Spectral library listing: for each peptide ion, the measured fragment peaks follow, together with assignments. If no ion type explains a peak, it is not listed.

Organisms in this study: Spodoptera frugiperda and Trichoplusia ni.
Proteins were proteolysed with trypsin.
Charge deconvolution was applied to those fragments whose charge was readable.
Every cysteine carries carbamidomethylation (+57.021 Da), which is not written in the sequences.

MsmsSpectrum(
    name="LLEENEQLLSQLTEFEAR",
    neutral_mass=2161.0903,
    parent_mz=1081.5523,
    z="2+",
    masses=np.array([120.081,175.119,187.144,199.180,215.139,227.175,241.082,243.134,244.093,246.156,259.091,355.124,356.218,372.151,373.134,375.198,522.267,582.277,651.310,711.320,728.346,752.357,839.379,856.401,865.442,993.499,1062.514,1193.616,1306.701,1434.756,1677.842]),
    heights=np.array([9,35,16,50,20,39,10,18,16,48,13,20,12,11,13,18,40,13,19,10,11,43,9,10,34,29,12,100,62,38,18]),
    ion=["immonium F","y1","LT-28 internal","a2","LT internal","b2","EE-18 internal","LE internal","EN internal","y2","EE internal","EEN-18 internal","b3","NEQ internal","EEN internal","y3","y4","b5-17","y5","b6-17","b6","y6","b7-17","b7","y7","y8","y9-18","y10","y11","y12","y14"]
)
P(correct): 99%

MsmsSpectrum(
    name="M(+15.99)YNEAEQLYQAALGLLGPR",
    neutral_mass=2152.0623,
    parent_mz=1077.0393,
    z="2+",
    masses=np.array([136.076,175.119,244.093,247.108,258.108,272.171,283.111,297.120,311.106,312.165,315.131,329.193,425.148,442.277,554.190,555.360,612.383,725.466,796.506,867.539,995.602,1158.666,1271.751,1399.808,1528.857,1529.848,1599.873,1728.940]),
    heights=np.array([13,13,16,9,6,10,21,7,30,8,13,28,19,9,14,6,31,23,31,37,38,100,46,41,14,20,12,10]),
    ion=["immonium Y","y1","NE internal","b2-64","EQ internal","y2","a2","NEA-18 internal","b2","y3-17","NEA internal","y3","b3","y4","b4","y5","y6","y7","y8","y9","y10","y11","y12","y13","y14","y14 M+1","y15","y16"]
)
P(correct): 99%

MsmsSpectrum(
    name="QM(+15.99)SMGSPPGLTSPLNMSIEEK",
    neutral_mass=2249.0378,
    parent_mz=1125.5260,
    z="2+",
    masses=np.array([129.102,147.113,258.090,258.145,259.073,276.101,276.154,325.186,345.122,346.106,363.132,365.218,387.188,405.198,466.266,477.148,553.298,605.313,620.211,736.349,850.398,1060.535,1147.566,1248.613,1418.719,1515.769,1594.813,1612.824]),
    heights=np.array([7,8,6,11,8,18,9,6,8,33,7,9,11,7,7,7,6,13,14,9,9,31,13,12,11,23,6,100]),
    ion=["y1-18","y1","b2-18","y2-18","b2-17","b2","y2","PLN internal","b3-18","b3-17","b3","PPGL internal","y3-18","y3","PPGLT internal","b4-17","PPGLTS internal","y5","b6-18","y6","y7","y9","y10","y11","y13","y14","y15-18","y15"]
)
P(correct): 99%

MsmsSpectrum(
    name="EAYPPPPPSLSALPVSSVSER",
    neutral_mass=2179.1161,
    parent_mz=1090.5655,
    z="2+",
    masses=np.array([136.076,167.118,175.119,195.113,201.087,233.128,261.124,346.139,364.151,461.204,492.285,530.262,558.257,664.327,973.532,1044.568,1131.599,1244.685,1331.718,1428.767,1507.810,1525.822,1604.860,1622.873,1701.915,1719.927,1816.978]),
    heights=np.array([11,7,5,14,5,2,2,2,2,2,2,2,2,1,4,4,7,2,2,20,2,90,5,100,2,17,28]),
    ion=["immonium Y","PP-28 internal","y1","PP internal","b2","YP-28 internal","YP internal","b3-18","b3","b4","PPPSL internal","a5","b5","y6","y9","y10","y11","y12","y13","y14","y15-18","y15","y16-18","y16","y17-18","y17","y18"]
)
P(correct): 99%

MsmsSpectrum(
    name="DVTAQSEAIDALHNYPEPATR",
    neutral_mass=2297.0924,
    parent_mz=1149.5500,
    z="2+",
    masses=np.array([175.119,187.108,215.103,298.140,316.150,369.177,387.186,444.257,670.353,833.416,947.458,1084.518,1197.599,1268.639,1383.664,1496.753,1567.788,1783.869,2298.095]),
    heights=np.array([59,31,36,39,39,48,21,100,95,53,70,96,36,70,75,36,47,43,39]),
    ion=["y1","a2","b2","b3-18","b3","b4-18","b4","y4","y6","y7","y8","y9","y10","y11","y12","y13","y14","y16","prec"]
)
P(correct): 99%